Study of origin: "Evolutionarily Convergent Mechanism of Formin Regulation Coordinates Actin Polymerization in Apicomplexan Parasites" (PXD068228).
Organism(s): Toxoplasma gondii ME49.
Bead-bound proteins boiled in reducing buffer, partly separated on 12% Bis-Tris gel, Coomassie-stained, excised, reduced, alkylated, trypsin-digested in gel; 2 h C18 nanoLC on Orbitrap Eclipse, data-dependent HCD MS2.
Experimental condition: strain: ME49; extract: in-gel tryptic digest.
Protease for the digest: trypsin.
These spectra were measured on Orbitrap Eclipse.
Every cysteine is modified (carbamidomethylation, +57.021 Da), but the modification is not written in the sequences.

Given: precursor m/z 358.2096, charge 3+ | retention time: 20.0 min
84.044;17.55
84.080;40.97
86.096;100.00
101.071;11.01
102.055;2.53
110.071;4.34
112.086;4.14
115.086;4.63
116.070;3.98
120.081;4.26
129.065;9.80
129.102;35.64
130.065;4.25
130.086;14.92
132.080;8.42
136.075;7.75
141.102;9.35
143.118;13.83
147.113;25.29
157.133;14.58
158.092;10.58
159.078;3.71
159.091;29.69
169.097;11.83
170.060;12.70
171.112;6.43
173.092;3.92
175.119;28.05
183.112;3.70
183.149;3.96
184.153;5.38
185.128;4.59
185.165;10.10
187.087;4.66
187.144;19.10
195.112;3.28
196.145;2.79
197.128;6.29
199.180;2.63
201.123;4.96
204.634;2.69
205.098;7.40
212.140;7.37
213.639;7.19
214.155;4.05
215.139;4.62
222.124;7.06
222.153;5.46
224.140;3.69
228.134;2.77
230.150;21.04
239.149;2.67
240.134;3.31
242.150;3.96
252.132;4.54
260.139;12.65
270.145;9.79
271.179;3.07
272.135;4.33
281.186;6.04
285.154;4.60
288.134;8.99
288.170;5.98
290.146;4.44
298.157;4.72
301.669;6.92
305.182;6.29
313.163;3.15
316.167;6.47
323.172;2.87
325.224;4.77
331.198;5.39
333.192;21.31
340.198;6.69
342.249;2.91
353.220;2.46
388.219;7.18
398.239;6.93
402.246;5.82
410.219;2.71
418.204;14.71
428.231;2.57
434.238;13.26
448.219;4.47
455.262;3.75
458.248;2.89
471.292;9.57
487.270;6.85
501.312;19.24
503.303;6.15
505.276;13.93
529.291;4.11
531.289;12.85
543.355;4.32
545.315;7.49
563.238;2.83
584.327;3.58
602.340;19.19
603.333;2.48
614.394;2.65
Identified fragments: 147.113 y1 +K | 333.192 y2 +W | 434.238 y3 +T | 505.276 y4 +A | 301.669 y5++ +P | 230.150 b2 +TK | 471.292 b4 +QL | 129.102 y1-H2O | 130.086 y1-NH3 | 316.167 y2-NH3 | 487.270 y4-H2O | 212.140 b2-H2O | 340.198 b3-H2O | 252.132 internal PAT-H2O | 270.145 internal PAT | 84.044 imm. Q-NH3 | 84.080 imm. K-NH3 | 86.096 imm. L/I | 101.071 imm. Q | 159.091 imm. W
Potential peptides:
1. TKQLPATWK (0.99)
Modifications: none; Mass error: -0.7 ppm; Intensity explained: 44%; Bonds covered: 6 of 8; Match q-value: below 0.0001; Protein match: Ribosomal protein RPS13 (RPS13, A0A125YSG4); Location: 132-140; Species: Toxoplasma gondii; Neutral mass: 1071.607 Da